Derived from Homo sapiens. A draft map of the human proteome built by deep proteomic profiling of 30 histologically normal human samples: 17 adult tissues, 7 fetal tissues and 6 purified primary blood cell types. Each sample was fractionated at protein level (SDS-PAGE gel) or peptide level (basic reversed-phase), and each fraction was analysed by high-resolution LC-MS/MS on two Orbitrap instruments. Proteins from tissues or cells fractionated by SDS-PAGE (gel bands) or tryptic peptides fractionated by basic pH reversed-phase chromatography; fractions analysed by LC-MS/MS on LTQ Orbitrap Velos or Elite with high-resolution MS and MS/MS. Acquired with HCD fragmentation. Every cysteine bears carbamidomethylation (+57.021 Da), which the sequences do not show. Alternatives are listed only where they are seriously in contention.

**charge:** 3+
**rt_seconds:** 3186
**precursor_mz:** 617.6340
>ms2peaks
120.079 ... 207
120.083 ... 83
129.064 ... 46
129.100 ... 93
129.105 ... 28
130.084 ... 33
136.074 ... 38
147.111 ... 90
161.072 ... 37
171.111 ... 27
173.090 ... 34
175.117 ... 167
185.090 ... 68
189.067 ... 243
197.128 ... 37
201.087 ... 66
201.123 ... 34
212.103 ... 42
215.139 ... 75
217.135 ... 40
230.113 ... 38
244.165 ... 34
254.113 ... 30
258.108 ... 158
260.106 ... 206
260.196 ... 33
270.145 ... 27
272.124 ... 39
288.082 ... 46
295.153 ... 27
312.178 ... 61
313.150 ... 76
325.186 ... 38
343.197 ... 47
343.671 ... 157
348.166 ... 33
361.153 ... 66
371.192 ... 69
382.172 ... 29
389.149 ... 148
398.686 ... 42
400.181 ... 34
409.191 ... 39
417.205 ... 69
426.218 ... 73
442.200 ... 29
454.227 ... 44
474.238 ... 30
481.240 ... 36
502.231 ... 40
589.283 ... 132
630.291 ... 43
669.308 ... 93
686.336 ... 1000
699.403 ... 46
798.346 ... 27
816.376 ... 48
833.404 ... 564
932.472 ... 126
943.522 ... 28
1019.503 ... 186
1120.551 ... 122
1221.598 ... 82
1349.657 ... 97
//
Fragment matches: 120.079 imm(F), 129.064 GA internal, 136.074 imm(Y), 161.072 a2, 171.111 IG internal, 173.090 AT internal, 175.117 y1, 189.067 b2, 201.087 AE internal, 212.103 GAT-18 internal, 230.113 GAT internal, 258.108 GAE internal, 260.106 b3, 295.153 y2-17, 312.178 y2, 343.197 IGAT internal, 343.671 y5^2+, 361.153 a4, 371.192 GAEI internal, 389.149 b4, 409.191 y3-17, 417.205 y6^2+, 426.218 y3, 474.238 a5, 502.231 b5, 589.283 y4, 630.291 b7, 669.308 y5-17, 686.336 y5, 816.376 y6-17, 833.404 y6, 932.472 y7, 1019.503 y8, 1120.551 y9, 1221.598 y10, 1349.657 y12
Sequence: MGAEIGATTSVFPYNHR (confidence 99%)
Calculated monoisotopic mass: 1849.8781 Da | Bonds covered: 14 of 16 | Protein: Aconitate hydratase, mitochondrial (ACO2, Q99798) | Measured neutral mass: 1849.880 Da | Stretches of unproven order: M1-G2, G6-A7